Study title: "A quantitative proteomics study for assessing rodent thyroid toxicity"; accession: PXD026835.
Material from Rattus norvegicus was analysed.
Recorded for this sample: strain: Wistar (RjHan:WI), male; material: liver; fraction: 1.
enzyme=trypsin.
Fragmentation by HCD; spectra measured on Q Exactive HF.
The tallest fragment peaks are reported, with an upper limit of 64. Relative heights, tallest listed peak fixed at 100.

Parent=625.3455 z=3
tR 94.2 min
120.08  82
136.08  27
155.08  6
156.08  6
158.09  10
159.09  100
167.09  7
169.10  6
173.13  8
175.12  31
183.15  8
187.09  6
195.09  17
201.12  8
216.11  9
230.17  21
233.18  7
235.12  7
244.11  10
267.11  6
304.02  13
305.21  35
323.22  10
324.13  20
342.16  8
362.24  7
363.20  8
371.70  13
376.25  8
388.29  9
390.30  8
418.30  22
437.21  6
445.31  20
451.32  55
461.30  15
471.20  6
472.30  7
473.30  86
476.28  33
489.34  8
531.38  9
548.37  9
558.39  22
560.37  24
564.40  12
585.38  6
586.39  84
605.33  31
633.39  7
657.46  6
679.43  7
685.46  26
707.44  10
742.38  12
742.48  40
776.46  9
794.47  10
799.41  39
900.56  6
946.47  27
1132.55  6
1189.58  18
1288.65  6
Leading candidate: [+304.2071]-PALVGWFGHELSTR (prob. 99%)
Monoisotopic mass: 1873.0171 Da
Mass error: -1.3 ppm
Intensity explained: 70%
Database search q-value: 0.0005
Source protein: Kynureninase (Kynu, P70712)
Position in protein: 300-313
Organism: Rattus norvegicus
Precursor neutral mass: 1873.015 Da
Interpreted peaks: y1 at 175.12, y3 at 363.20, y4 at 476.28, y5 at 605.33, y6 at 742.38, y6^2 at 371.70, y7 at 799.41, y8 at 946.47, y9 at 1132.55, y10 at 1189.58, y11 at 1288.65, b2 at 473.30, b3 at 586.39, b4 at 685.46, b5 at 742.48, y1-NH3 at 158.09, a2 at 445.31, a3 at 558.39, a4 at 657.46, internal-GH-CO at 167.09, internal-LS-CO at 173.13, internal-GH at 195.09, internal-LS at 201.12, internal-GW-CO at 216.11, internal-GW at 244.11, internal-HE at 267.11, internal-GHE at 324.13, internal-FGH at 342.16, internal-GHEL at 437.21, internal-FGHE at 471.20, imm. F at 120.08, imm. W at 159.09, cleaved tag at 305.21